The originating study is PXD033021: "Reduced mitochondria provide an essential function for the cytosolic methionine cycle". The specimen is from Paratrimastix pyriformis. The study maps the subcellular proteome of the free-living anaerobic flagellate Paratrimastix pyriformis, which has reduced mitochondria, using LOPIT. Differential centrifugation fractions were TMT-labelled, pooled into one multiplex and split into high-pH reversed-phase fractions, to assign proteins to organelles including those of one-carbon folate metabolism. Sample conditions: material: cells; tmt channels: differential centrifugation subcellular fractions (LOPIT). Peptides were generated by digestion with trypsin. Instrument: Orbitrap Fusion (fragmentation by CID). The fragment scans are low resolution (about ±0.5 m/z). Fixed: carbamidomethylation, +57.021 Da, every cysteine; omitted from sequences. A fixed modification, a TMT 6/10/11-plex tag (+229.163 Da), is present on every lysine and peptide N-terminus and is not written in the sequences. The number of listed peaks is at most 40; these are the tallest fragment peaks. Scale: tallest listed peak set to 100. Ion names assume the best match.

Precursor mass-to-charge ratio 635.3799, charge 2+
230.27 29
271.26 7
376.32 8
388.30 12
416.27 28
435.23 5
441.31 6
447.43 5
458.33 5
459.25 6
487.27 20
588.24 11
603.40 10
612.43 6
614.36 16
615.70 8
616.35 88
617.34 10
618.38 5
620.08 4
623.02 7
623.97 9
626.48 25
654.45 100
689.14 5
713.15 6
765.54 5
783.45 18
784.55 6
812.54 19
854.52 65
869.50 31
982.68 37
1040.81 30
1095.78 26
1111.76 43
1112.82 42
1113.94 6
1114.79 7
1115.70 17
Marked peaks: 458.33 = y4, 654.45 = y6 +PV, 783.45 = y7 +E, 854.52 = y8 +A, 416.27 = b1 +W, 487.27 = b2 +A, 616.35 = b3 +E, 812.54 = b5 +PV, 869.50 = b6 +G, 982.68 = b7 +L, 1095.78 = b8 +L, 271.26 = y2-NH3, 441.31 = y4-NH3, 765.54 = y7-H2O, 388.30 = a1, 459.25 = a2, 588.24 = a3, 626.48 = prec-H2O^2, 617.34 = b3+i
Ranked matches:
1) WAEPVGLLR: 0.99
Molecular formula: C57[13C]4H97N14[15N]O14
Theoretical neutral mass: 1268.7444 Da
Error: +0.7 ppm
Cleavages seen: 7 of 8
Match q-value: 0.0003
Protein: Neuroblastoma-amplified sequence (PAPYR_3688, A0ABQ8UM75)
Residues: 2926-2934
Measured neutral mass: 1268.745 Da